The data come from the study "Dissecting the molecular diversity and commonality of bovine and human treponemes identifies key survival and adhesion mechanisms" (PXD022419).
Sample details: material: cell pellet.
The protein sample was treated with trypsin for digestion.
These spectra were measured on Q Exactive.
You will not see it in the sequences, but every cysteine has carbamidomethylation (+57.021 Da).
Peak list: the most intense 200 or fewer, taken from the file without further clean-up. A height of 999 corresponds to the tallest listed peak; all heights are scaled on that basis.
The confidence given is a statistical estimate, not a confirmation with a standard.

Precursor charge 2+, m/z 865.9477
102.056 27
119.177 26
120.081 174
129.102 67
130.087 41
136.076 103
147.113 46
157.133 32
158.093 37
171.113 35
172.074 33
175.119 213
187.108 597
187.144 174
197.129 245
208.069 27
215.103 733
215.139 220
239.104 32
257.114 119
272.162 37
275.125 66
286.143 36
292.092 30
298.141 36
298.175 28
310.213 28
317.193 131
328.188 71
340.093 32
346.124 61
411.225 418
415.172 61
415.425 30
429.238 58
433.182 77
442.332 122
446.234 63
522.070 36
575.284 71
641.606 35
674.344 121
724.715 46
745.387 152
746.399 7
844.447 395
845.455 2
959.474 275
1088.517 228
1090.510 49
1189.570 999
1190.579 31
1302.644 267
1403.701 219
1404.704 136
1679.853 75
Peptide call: DVITITEDVAVEEAAR
Est. probability: 0.99
Mods: none | Molecular formula: C73H123N19O29 | Calculated mass: 1729.8734 Da | Explained intensity: 80% | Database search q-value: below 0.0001 | Source protein: CBS domain protein (FUT82_10770, A0A0B7H1T4) | Location: 85-100 | Order not shown by the fragments: D1-V2
Assignments: 1189.570 y11; 215.103 b2; 187.108 a2; 411.225 b4-H2O; 844.447 y8; 959.474 y9; 1302.644 y12; 197.129 int IT-H2O; 1088.517 y10; 215.139 int IT; 1403.701 y13; 175.119 y1; 187.144 int IT-CO; 745.387 y7; 1404.704 y13 13C; 317.193 y3; 674.344 y6; 328.188 b3; 575.284 y5; 446.234 y4; 346.124 int TED; 429.238 b4; 158.093 y1-NH3; 171.113 int VA; 1190.579 y11 13C; 102.056 imm E; 845.455 y8 13C